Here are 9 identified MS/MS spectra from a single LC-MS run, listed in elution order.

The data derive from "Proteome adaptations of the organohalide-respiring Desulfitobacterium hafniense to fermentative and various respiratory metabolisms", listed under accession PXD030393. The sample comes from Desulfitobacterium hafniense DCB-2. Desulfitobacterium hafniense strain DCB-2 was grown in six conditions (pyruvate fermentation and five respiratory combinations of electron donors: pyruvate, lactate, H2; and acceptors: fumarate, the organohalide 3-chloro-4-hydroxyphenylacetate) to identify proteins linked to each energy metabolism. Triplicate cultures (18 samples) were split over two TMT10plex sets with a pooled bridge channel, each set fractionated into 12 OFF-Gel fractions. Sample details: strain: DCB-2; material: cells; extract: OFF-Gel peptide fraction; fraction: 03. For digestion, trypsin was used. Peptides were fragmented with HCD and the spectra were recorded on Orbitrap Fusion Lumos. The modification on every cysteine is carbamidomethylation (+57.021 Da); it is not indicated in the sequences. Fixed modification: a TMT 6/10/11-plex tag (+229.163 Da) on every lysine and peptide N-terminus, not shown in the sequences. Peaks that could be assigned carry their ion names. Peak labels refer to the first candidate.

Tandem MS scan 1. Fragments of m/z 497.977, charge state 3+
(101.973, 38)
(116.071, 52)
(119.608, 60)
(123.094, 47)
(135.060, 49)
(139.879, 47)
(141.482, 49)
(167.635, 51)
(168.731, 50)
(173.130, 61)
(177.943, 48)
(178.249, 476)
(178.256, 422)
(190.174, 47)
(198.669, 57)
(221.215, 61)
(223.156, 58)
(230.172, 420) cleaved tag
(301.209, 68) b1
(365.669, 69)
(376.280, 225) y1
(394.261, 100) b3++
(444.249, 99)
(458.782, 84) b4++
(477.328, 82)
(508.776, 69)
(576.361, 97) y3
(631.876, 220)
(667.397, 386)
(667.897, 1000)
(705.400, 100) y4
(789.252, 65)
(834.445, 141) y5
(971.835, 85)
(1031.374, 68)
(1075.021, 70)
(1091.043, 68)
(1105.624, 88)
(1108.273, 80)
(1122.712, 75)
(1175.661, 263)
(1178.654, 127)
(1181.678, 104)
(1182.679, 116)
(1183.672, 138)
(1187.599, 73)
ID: AKEEAEK [90%]

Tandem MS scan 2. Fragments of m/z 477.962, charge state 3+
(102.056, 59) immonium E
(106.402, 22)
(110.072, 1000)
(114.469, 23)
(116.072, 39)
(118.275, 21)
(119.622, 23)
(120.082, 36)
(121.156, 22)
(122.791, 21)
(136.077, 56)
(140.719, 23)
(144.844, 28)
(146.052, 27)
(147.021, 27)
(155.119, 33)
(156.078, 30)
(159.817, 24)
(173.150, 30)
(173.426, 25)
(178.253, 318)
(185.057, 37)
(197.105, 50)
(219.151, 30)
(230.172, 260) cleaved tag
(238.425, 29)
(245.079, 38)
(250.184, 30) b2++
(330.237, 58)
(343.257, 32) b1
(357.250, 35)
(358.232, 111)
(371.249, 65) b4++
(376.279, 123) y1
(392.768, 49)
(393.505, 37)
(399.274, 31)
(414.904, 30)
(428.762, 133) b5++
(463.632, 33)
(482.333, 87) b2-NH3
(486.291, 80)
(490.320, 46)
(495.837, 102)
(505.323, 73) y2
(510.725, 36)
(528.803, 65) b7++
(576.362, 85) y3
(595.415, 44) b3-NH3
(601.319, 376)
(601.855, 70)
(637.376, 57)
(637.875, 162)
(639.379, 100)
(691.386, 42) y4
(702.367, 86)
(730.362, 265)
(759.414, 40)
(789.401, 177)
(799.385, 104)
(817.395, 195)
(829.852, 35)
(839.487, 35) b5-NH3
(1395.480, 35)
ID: LRIEDAEK [90%]

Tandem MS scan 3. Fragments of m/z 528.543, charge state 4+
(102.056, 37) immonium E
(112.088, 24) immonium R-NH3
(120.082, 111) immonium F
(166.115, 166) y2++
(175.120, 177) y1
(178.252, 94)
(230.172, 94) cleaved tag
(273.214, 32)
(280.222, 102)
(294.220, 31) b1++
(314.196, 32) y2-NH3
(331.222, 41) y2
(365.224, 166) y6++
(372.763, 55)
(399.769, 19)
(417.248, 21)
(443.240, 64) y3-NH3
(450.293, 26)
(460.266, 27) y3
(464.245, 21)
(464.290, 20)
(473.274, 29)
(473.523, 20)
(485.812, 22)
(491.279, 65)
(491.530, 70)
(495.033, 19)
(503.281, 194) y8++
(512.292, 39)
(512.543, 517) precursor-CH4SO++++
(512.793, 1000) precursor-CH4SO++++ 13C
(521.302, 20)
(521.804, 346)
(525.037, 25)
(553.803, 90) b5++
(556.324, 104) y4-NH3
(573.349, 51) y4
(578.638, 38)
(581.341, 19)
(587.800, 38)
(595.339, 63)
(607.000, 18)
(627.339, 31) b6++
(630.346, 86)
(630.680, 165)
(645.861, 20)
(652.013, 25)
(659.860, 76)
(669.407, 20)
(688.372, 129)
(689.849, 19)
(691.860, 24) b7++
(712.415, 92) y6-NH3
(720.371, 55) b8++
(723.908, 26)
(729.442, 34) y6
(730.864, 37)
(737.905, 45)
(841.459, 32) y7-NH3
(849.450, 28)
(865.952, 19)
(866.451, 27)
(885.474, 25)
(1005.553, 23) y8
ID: KM(ox)QEDFEGVLERR [99%]

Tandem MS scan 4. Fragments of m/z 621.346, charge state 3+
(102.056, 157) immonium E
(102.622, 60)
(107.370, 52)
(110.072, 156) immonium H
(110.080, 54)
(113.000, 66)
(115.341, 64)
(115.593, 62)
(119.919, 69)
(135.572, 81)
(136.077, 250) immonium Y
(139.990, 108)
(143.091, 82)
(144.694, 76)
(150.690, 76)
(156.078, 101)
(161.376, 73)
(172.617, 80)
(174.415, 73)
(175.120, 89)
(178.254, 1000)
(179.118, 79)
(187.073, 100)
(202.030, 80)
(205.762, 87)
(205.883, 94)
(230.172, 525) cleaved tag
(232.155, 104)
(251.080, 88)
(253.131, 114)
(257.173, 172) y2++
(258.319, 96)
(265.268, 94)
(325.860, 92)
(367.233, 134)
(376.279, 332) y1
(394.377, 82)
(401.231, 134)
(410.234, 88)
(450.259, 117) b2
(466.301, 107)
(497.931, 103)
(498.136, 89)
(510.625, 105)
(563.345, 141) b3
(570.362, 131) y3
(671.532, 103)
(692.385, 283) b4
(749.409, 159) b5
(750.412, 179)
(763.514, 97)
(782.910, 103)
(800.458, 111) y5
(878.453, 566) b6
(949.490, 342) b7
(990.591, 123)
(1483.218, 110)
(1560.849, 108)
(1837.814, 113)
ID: GYLEGEALTEGHK [99%]

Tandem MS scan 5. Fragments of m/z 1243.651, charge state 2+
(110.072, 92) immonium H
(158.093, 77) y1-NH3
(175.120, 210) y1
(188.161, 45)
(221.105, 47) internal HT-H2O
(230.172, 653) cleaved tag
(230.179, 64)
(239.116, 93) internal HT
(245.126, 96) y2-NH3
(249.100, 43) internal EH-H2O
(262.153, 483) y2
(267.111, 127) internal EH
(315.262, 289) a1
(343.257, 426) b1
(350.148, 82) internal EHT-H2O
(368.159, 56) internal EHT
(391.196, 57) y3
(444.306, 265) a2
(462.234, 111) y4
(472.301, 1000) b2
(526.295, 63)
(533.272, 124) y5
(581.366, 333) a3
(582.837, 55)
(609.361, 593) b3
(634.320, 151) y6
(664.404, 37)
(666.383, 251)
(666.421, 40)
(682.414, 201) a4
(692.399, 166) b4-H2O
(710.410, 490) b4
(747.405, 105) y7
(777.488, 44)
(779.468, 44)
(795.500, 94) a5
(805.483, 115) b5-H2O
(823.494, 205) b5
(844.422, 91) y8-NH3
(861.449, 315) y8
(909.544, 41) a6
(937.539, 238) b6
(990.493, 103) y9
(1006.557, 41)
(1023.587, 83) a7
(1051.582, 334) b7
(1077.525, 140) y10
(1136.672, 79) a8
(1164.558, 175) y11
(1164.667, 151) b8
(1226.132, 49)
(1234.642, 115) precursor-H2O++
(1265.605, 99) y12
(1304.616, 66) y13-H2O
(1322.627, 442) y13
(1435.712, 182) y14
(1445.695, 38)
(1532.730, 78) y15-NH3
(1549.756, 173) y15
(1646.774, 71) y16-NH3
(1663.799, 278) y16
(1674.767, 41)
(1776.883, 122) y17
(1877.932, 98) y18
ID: LEHTINNLGTSSENLTAAESR [99%]

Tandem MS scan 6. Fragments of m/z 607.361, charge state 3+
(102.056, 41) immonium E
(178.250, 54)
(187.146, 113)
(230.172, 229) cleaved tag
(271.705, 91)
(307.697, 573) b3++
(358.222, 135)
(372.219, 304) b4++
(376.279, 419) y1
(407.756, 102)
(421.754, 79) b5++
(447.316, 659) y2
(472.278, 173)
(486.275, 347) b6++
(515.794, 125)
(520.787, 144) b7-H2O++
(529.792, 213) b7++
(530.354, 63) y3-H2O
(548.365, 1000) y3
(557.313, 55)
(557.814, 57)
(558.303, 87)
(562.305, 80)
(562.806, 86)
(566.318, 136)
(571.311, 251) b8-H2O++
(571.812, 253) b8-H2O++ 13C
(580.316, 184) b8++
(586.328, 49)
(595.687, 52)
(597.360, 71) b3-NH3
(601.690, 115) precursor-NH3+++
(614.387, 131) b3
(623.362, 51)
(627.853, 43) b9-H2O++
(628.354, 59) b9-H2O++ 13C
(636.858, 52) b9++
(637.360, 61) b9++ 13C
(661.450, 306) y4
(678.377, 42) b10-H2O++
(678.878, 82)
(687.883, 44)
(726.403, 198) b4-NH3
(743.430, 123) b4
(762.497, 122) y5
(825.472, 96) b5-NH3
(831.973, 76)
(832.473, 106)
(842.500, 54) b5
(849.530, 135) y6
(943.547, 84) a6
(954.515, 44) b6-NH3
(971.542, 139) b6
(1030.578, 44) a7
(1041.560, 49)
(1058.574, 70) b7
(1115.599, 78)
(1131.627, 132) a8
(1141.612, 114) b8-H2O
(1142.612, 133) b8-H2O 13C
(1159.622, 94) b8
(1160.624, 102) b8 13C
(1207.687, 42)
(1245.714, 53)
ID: RIDEVESTLTAK [99%]

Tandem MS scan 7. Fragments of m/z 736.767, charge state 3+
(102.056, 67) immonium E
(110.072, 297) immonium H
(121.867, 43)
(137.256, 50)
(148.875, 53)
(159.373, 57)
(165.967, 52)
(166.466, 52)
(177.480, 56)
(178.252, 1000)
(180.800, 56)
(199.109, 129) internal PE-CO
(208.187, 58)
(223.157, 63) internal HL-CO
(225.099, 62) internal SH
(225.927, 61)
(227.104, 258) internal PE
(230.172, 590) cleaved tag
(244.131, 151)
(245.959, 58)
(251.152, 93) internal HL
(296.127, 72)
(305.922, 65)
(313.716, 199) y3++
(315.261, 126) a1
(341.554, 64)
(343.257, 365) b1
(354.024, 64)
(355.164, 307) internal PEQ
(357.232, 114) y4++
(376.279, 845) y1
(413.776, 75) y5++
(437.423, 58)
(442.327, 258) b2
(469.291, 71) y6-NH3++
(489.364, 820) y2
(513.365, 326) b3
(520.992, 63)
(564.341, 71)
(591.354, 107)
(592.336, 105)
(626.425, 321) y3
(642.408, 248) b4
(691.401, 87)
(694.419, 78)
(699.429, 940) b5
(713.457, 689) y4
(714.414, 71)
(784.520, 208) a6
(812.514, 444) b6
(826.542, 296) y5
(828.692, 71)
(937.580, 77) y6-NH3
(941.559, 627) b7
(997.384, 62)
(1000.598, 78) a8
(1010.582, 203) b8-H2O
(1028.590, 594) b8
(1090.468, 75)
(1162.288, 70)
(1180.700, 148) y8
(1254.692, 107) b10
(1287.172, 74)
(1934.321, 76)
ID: LVAEGIESPEQLSHLK [99%]

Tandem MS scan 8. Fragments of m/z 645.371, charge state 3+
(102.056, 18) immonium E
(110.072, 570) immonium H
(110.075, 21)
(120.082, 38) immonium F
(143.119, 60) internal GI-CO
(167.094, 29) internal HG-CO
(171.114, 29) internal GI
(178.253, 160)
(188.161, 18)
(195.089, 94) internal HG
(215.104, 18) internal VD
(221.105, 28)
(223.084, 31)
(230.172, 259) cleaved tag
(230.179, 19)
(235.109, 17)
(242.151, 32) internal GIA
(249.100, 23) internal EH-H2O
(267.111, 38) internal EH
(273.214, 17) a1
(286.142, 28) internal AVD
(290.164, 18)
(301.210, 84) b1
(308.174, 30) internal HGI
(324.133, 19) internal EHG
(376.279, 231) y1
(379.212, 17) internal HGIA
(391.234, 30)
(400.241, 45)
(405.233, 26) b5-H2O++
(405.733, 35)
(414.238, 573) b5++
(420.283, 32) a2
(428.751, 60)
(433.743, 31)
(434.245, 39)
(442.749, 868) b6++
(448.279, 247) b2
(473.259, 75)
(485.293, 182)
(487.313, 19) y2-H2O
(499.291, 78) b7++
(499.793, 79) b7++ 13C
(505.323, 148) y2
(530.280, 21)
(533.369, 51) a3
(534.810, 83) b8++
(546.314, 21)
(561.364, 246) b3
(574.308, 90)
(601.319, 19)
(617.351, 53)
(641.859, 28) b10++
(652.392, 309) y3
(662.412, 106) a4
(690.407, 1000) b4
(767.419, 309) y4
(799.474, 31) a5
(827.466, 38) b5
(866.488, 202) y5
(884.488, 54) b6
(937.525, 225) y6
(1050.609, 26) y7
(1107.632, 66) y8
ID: AFLEHGIAVDFEK [99%]

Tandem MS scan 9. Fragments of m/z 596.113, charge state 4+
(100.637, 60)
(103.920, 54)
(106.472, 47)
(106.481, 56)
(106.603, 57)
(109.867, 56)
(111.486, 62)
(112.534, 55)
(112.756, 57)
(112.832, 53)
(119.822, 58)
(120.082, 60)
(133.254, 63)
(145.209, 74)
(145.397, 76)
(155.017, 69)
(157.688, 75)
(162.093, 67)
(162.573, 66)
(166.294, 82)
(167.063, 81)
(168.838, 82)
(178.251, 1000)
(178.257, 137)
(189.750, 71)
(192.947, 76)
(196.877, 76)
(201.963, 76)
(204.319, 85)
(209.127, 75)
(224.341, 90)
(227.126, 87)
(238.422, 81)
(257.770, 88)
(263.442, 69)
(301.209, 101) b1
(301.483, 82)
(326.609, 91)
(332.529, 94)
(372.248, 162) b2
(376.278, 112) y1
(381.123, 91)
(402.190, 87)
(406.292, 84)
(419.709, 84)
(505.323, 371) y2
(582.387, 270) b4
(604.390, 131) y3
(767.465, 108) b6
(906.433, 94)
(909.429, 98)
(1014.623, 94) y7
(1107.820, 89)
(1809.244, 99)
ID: AAPIQGVTLLSSPLEAVEK [90%]